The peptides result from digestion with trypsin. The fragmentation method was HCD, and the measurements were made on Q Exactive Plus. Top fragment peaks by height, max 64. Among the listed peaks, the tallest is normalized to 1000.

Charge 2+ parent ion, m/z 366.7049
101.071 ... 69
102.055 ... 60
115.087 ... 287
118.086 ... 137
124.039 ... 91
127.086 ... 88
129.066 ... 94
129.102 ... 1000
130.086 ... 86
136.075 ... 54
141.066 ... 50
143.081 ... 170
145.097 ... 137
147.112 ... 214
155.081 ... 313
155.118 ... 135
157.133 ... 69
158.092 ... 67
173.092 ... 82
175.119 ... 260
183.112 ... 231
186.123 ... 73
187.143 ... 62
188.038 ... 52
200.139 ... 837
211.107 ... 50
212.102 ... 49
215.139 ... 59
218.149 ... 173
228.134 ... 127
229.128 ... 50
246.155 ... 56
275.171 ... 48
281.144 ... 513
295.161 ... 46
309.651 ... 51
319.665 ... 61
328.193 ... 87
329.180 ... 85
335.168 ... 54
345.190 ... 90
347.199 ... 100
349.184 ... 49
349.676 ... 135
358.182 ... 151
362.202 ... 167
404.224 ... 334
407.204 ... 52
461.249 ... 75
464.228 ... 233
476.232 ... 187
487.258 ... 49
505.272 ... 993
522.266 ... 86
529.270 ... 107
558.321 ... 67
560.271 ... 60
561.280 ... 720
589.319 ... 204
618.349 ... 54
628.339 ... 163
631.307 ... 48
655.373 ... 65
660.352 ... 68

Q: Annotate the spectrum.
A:
158.092 → y1-NH3
175.119 → y1
200.139 → a2
211.107 → b2-NH3
228.134 → b2
229.128 → y2-NH3
246.155 → y2
329.180 → b3
347.199 → y3
404.224 → y4
505.272 → y5
618.349 → y6

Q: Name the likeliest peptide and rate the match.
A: NLTGTAR (confidence 99%)
Probable second peptide in the scan: EQGKPPVSGAK, 3+, precursor 366.54. Ions: y1 147.112, y2 218.149, y3 275.171, y4 362.202, y6 558.321, y7 655.373